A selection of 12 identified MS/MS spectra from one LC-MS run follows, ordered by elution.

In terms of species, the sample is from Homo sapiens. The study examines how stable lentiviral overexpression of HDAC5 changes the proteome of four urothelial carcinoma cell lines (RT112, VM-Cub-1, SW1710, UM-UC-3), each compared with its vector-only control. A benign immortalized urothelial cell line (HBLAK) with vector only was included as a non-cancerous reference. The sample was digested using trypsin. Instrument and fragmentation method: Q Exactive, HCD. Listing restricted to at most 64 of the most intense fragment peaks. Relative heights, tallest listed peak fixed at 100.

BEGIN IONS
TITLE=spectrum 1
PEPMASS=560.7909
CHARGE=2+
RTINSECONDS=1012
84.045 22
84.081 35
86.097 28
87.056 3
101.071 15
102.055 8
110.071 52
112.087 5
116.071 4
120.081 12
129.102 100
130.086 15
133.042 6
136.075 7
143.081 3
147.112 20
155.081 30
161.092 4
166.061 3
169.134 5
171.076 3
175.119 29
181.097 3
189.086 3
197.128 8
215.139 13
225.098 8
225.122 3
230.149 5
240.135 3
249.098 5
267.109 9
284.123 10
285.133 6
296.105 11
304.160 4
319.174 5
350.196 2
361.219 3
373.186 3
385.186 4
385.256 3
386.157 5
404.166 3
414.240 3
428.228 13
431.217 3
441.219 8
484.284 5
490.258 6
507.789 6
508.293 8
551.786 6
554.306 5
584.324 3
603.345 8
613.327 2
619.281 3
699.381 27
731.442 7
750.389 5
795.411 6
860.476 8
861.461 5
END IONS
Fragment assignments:
84.045 immonium E-H2O
84.081 immonium K-NH3
86.097 immonium L/I
101.071 immonium Q
102.055 a1
110.071 immonium H
129.102 y1-H2O
130.086 y1-NH3
147.112 y1
215.139 a2
225.122 b2-H2O
386.157 int(HEH-H2O)
404.166 int(HEH)
431.217 y7-NH3²⁺
484.284 y4
551.786 precursor-H2O²⁺
613.327 y5
619.281 b5-H2O
750.389 y6
Proposed peptide: ELQHEHSLK (0.99)

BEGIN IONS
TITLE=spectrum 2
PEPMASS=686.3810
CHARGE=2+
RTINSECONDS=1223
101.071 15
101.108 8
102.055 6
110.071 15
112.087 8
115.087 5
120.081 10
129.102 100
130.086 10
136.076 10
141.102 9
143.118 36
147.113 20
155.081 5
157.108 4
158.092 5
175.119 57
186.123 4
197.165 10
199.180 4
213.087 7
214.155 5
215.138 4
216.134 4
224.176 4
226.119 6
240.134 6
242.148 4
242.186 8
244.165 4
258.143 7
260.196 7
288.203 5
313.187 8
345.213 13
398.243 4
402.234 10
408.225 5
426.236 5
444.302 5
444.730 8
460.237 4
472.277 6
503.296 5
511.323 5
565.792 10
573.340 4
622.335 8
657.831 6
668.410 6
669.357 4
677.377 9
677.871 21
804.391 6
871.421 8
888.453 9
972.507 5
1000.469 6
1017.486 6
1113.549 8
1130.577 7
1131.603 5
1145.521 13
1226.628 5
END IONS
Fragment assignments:
101.108 a1
102.055 immonium E
112.087 immonium R-NH3
157.108 y1-H2O
158.092 y1-NH3
175.119 y1
224.176 b2-H2O
242.186 b2
288.203 y2
444.302 y3
444.730 y7²⁺
565.792 y9²⁺
573.340 y4
622.335 y10²⁺
677.377 precursor-H2O²⁺
677.871 precursor-NH3²⁺
871.421 y7-NH3
888.453 y7
1000.469 y8-NH3
1017.486 y8
1113.549 y9-NH3
1130.577 y9
1226.628 y10-NH3
Proposed peptide: KLLEGEEERLR (0.99)

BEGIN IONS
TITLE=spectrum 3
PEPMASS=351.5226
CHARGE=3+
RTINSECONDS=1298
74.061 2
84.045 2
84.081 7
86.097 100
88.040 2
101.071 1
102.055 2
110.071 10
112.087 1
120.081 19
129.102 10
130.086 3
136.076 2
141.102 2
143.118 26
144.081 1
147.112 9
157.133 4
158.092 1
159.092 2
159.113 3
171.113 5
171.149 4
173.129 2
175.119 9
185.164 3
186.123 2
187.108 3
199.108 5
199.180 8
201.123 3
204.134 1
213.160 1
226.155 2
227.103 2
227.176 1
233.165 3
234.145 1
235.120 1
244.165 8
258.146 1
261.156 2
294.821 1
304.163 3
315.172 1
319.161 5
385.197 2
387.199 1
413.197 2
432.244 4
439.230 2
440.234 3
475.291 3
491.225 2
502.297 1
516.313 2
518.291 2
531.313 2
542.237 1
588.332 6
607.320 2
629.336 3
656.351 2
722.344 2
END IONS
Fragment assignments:
74.061 y1²⁺
84.045 immonium E-H2O
84.081 immonium K-NH3
86.097 immonium L/I
102.055 immonium E
110.071 immonium H
120.081 immonium F
129.102 y1-H2O
130.086 y1-NH3
143.118 a2
147.112 y1
171.113 b2
199.108 int(PE-CO)
226.155 y2-H2O
227.103 int(PE)
235.120 int(HP)
244.165 y2
294.821 y8³⁺
656.351 y6
Proposed peptide: GLPEGFAHPK (0.90)

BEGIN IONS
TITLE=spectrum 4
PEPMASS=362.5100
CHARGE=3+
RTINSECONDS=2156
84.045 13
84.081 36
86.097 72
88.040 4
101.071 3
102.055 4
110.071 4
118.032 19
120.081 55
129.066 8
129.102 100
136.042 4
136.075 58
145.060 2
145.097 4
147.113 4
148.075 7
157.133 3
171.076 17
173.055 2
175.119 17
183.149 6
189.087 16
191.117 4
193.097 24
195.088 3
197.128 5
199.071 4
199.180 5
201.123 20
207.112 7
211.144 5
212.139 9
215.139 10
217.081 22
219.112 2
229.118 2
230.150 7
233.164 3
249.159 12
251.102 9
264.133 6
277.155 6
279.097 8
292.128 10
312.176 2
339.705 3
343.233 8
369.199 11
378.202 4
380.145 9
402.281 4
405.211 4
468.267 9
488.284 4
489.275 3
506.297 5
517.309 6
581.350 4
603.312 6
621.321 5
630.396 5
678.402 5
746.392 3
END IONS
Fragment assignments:
84.045 immonium E-H2O
86.097 immonium L/I
102.055 immonium E
110.071 immonium H
136.075 immonium Y
175.119 y1
201.123 b2
312.176 y2
369.199 y3
Proposed peptide: SIYHSEGHR (0.85)

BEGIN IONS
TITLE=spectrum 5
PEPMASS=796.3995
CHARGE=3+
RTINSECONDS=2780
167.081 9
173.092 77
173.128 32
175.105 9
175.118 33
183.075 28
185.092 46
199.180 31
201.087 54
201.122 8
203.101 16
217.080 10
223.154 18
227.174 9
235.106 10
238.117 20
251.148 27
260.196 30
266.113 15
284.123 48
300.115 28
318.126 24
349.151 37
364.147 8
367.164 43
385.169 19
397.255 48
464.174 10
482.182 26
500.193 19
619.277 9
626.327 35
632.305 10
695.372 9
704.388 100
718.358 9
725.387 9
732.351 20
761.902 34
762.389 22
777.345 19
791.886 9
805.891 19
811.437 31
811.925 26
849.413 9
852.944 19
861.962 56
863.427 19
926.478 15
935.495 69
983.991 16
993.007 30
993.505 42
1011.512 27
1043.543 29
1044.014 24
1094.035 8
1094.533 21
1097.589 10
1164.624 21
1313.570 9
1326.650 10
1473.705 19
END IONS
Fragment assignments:
173.092 a2
173.128 int(TV-CO)
183.075 b2-H2O
185.092 int(TT-H2O)
201.087 b2
201.122 int(TV)
203.101 int(TT)
217.080 int(TD)
223.154 int(HI-CO)
251.148 int(HI)
260.196 y2
284.123 b3-H2O
318.126 int(TTD)
364.147 int(TDF)
385.169 b4-H2O
397.255 y3
500.193 b5-H2O
626.327 y6
704.388 y13²⁺
725.387 y7
761.902 y14²⁺
811.437 y15²⁺
861.962 y16²⁺
935.495 y17²⁺
993.007 y18²⁺
993.505 y18²⁺ M+1
Proposed peptide: EATTDFTVDSRPLTQVGGDHIK (0.99)

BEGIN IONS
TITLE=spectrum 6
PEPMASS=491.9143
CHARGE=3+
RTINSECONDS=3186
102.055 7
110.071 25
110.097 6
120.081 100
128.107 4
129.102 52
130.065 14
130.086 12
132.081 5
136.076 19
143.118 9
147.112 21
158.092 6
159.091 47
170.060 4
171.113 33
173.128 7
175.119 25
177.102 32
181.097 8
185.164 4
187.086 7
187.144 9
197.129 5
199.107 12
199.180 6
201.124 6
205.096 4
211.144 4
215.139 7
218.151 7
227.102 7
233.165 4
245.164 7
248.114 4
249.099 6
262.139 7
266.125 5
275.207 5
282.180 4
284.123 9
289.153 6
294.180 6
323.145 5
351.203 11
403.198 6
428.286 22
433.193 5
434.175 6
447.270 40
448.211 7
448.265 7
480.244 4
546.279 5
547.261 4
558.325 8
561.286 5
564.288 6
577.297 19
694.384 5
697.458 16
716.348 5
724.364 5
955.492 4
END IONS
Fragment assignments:
102.055 immonium E
110.071 immonium H
120.081 immonium F
129.102 y1-H2O
130.086 y1-NH3
147.112 y1
159.091 immonium W
248.114 b2-H2O
249.099 b2-NH3
266.125 b2
284.123 int(PEG)
289.153 y5²⁺
294.180 y2
323.145 b3
351.203 y3
433.193 b4-H2O
434.175 b4-NH3
480.244 y4
546.279 b5-H2O
547.261 b5-NH3
564.288 b5
577.297 y5
724.364 y6
Proposed peptide: QHGQLWFPEGFK (0.99)

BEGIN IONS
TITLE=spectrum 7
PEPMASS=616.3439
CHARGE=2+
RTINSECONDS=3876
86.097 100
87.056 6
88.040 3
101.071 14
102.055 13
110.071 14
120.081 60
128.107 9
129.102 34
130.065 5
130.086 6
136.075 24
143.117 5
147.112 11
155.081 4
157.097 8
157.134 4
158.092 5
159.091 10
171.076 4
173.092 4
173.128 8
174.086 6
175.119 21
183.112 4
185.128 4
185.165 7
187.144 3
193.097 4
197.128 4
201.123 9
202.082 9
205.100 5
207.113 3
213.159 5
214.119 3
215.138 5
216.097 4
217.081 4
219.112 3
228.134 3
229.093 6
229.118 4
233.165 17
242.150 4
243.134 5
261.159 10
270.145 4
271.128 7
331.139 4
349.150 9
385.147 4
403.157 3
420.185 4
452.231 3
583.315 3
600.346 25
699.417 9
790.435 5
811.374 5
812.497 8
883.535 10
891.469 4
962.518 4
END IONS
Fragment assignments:
86.097 immonium L/I
87.056 a1
101.071 immonium Q
120.081 immonium F
157.134 int(AL-CO)
158.092 y1-NH3
173.128 int(SL-CO)
174.086 a2
175.119 y1
183.112 int(SL-H2O)
185.128 int(AL)
185.165 int(LV-CO)
197.128 int(VP)
201.123 int(SL)
202.082 b2
213.159 int(LV)
219.112 int(FA)
242.150 int(LQ)
331.139 b3-H2O
349.150 b3
403.157 b4-NH3
420.185 b4
583.315 y5-NH3
600.346 y5
699.417 y6
812.497 y7
883.535 y8
Proposed peptide: NSFALVPSLQR (0.99)

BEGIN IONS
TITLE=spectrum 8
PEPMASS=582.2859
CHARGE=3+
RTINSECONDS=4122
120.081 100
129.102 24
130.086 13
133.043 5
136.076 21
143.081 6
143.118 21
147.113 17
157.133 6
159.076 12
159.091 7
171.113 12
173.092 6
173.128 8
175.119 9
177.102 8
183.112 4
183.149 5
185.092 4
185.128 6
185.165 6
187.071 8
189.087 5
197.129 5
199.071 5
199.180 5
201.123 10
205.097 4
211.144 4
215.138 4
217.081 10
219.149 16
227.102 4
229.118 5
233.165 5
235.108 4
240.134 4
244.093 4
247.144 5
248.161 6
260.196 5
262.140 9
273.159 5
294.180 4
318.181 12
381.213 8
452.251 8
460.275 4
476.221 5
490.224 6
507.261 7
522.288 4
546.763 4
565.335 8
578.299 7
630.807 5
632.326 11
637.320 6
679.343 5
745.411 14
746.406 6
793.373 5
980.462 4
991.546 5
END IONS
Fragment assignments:
120.081 immonium F
129.102 y1-H2O
130.086 y1-NH3
147.113 y1
227.102 b2
294.180 y2
452.251 y4
490.224 b5-H2O
565.335 y5
Proposed peptide: EPPSPSETGPNSLGTFK (0.90); or AAFGLSEAGFNTAC[+57.0215]VTK as its M+1 isotope (0.05)
More than one peptide fits the precursor and some of the fragments.

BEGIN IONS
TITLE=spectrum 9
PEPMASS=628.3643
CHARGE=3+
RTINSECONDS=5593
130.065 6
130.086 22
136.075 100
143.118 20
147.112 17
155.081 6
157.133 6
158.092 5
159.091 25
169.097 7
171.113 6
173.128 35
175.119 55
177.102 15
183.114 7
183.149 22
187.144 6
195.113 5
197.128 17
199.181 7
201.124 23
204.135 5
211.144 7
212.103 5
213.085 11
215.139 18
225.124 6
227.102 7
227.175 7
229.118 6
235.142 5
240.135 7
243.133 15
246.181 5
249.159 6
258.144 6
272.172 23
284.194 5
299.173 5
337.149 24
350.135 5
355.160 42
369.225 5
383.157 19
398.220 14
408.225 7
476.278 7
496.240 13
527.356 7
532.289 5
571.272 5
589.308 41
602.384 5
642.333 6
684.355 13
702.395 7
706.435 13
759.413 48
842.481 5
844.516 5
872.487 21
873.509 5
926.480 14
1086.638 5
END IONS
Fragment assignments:
130.086 y1-NH3
147.112 y1
240.135 b2-H2O
246.181 y2
258.144 b2
571.272 b5
602.384 y5
684.355 b6
844.516 y7
926.480 b8
1086.638 y9
Proposed peptide: KESPELLELIEDLKVK (0.90)

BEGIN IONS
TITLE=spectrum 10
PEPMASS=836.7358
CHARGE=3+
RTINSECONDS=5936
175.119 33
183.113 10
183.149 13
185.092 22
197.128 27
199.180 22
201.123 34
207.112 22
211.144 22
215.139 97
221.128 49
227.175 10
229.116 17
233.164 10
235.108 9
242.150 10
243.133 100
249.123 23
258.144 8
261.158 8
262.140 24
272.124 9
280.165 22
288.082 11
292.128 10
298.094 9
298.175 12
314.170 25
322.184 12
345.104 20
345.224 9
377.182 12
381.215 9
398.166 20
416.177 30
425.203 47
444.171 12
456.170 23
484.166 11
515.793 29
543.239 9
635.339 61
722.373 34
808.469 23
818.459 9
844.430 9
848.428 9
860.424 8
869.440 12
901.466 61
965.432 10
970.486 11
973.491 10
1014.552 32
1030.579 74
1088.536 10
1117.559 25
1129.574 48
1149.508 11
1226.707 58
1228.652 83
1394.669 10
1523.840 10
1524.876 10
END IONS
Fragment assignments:
215.139 a2
243.133 b2
262.140 y2
280.165 int(SPI-H2O)
298.175 int(SPI)
314.170 b3
425.203 y3
635.339 y5
722.373 y6
869.440 y7
970.486 y8
1117.559 y9
1394.669 y11
Proposed peptide: IEAYNIC[+57.0215]HLNYFTFSPIYDK (0.99)

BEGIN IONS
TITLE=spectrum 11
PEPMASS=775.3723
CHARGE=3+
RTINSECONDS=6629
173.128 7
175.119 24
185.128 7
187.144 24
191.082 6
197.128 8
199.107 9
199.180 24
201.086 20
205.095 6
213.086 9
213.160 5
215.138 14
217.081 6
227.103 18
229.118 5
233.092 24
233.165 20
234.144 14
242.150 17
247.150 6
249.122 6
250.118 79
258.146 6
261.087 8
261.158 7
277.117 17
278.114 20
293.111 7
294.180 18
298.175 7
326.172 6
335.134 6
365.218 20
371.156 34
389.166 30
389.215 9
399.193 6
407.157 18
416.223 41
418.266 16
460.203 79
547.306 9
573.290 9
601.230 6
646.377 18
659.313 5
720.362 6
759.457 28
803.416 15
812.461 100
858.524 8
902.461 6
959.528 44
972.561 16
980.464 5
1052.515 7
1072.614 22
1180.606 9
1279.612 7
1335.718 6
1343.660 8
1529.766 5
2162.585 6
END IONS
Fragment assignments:
250.118 a2
261.087 b2-NH3
278.114 b2
294.180 y2
365.218 y3
407.157 b3
980.464 b15²⁺
1052.515 y9
1180.606 y10
1343.660 y11
1529.766 y12
Proposed peptide: NYEFLQWYKDDLC[+57.0215]ALAFK (0.90)
Likely also present: LTTDFNVIVEALSK, charge 2, m/z 775.43; its peaks: b2 215.138, y2 234.144, y4 418.266, y5 547.306, y6 646.377, y7 759.457, y12 1335.718

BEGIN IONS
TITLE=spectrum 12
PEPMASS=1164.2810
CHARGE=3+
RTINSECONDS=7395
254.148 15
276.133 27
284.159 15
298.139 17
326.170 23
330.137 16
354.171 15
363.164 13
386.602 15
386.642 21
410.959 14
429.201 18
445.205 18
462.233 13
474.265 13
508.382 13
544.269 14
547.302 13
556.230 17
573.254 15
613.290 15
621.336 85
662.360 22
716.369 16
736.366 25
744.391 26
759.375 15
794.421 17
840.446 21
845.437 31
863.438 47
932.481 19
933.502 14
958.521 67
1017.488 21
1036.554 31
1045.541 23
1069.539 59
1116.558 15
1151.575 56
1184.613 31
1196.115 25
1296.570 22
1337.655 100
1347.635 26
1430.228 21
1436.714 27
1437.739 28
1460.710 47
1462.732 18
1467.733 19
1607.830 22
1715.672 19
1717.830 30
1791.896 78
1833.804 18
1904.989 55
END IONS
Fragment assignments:
330.137 int(TNN)
354.171 b3-H2O
462.233 int(FVQS)
544.269 b5
613.290 b6-H2O
621.336 b12-H2O²⁺
662.360 y5
744.391 b14²⁺
845.437 b8
958.521 b9
1036.554 y8
1045.541 b10
1116.558 y19²⁺
1151.575 y9
1337.655 y10
1436.714 y11
1717.830 y14-NH3
1791.896 y15
1904.989 y16
Proposed peptide: KQDATSTIISITNNVIGQGLVWDFVQSNWKK (0.90)